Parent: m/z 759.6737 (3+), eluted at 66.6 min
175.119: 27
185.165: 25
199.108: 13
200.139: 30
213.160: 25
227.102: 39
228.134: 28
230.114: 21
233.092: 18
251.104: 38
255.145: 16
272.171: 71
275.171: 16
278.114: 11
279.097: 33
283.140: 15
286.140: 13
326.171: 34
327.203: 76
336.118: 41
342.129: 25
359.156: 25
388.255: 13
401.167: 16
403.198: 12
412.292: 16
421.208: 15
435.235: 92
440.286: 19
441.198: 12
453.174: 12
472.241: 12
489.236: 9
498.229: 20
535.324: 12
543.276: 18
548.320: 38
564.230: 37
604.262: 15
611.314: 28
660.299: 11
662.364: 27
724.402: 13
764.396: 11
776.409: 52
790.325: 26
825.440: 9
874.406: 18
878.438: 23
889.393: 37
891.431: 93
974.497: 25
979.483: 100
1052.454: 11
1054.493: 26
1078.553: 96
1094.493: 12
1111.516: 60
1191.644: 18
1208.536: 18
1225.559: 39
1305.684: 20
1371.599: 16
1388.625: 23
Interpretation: YDGLDPEVYNGYDNNIYPR
Chance of being right: 0.99
Other candidates: n/a
Modified residues: none; Theoretical neutral mass: 2276.0022 Da; Explained intensity: 60%; Bond coverage: 15 of 18; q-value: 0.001; Protein: Outer membrane protein (PBR_0332, D8DXY3); Residues: 1000-1018; Protein's organism: Segatella baroniae; Measured neutral mass: 2275.999 Da; Order taken from the database: Y1-D2, L4-D5, P6-E7
What each peak is: 891.431 (y(7)); 435.235 (y(3)); 272.171 (y(2)); 1111.516 (y(9)); 776.409 (y(6)); 336.118 (b(3)); 1225.559 (y(10)); 227.102 (internal PE); 251.104 (a(2)); 548.320 (y(4)); 564.230 (b(5)); 889.393 (b(8)); 326.171 (internal LDP); 279.097 (b(2)); 200.139 (internal NI-CO); 228.134 (internal NI); 662.364 (y(5)); 175.119 (y(1)); 790.325 (b(7)); 1054.493 (y(8)); 342.129 (internal DPE); 1388.625 (y(11)); 874.406 (y(7)-NH3); 1208.536 (y(10)-NH3); 1371.599 (y(11)-NH3); 401.167 (internal DGLD); 255.145 (y(2)-NH3); 199.108 (internal PE-CO); 286.140 (internal DGL); 441.198 (internal DPEV); 1094.493 (y(9)-NH3); 1052.454 (b(9)); 278.114 (internal YN); 660.299 (internal PEVYNG); 489.236 (internal PEVY)

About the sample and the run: The sample originates from Segatella baroniae B14. The sample: strain: B14; material: cells; medium: M2-B. The digestion used trypsin. Instrument used: Q Exactive HF. Fragmentation used: HCD.